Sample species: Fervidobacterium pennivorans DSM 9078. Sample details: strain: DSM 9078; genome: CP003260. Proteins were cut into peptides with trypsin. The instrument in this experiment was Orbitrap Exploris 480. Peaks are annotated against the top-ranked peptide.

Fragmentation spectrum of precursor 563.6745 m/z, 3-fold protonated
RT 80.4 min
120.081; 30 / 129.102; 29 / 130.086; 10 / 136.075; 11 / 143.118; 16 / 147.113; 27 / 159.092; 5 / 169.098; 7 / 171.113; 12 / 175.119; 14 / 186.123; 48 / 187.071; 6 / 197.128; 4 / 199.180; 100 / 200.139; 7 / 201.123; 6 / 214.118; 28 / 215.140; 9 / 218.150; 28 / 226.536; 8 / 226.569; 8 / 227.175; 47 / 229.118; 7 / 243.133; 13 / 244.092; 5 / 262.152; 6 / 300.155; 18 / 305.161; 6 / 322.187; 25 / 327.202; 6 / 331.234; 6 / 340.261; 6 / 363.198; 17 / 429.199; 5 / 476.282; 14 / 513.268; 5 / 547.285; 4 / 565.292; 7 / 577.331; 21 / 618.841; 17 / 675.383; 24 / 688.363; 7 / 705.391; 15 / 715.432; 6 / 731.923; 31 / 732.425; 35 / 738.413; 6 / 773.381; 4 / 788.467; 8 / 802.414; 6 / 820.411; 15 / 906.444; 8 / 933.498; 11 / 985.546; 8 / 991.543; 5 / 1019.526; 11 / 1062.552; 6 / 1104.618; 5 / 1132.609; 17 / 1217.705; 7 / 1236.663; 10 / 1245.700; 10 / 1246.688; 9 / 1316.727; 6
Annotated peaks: immonium F (120.08), y1-H2O (129.10), y1-NH3 (130.09), immonium Y (136.08), IG-CO internal (143.12), y1 (147.11), IG internal (171.11), GE internal (187.07), VP internal (197.13), a2 (199.18), y2-H2O (200.14), y2-NH3 (201.12), y2 (218.15), b2 (227.18), GGE internal (244.09), y3 (331.23), b3 (340.26), y11++ (618.84), y12++ (675.38), y13++ (731.92), y13++ M+1 (732.43), y6 (738.41), y14++ (788.47), y9-H2O (1104.62), y11 (1236.66)
Ranking:
* IIIIGGERVPYFLAK (0.99)
Molecular formula: C82H133N19O19
Theoretical neutral mass: 1688.0025 Da
Bonds covered: 8 of 14
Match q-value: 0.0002
Protein match: K+ transport system, NAD-binding component (Ferpe_1953, H9UEQ9)
Position in protein: 3-17
Organism: Fervidobacterium pennivorans
Order not shown by the fragments: G5-V9, P10-F12